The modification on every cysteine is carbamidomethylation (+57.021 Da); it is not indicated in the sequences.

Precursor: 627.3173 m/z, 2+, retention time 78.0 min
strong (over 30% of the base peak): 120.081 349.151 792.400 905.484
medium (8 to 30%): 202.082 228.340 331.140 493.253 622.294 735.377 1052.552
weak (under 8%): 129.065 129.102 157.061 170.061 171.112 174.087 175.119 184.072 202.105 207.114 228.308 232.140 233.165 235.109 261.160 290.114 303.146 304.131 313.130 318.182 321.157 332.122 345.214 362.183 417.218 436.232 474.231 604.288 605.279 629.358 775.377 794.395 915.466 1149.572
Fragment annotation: y1 175.12, y2 232.14, y4 436.23, y5 493.25, y6 622.29, y7 735.38, y8 792.40, y9 905.48, y10 1052.55, b2 202.08, b3 349.15, y3-NH3 362.18, y6-H2O 604.29, y8-NH3 775.38, b2-H2O 184.07, b3-H2O 331.14, b3-NH3 332.12, a2 174.09, a3 321.16, internal-IG 171.11, internal-SF-CO 207.11, internal-FI-CO 233.17, internal-SF 235.11, internal-FI 261.16, internal-FIG 318.18, immonium F 120.08
Best hit: NSFIGLEGGFGR, very strong, 99%
PTMs: none; Formula: C56H84N16O17; Precursor mass error: +0.0 ppm; Intensity explained: 90%; Bond coverage: 9 of 11; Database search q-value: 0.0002; From protein: Porin (porB_2, A0AAX2J0L4); Location: 88-99

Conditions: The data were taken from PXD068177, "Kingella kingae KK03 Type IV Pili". The sample originates from Kingella kingae PYKK081. Sample details: strain: KK03; genotype: wild type; material: purified type IV pili; medium: chocolate agar. Protease: trypsin. Instrument of acquisition: Orbitrap Exploris 480.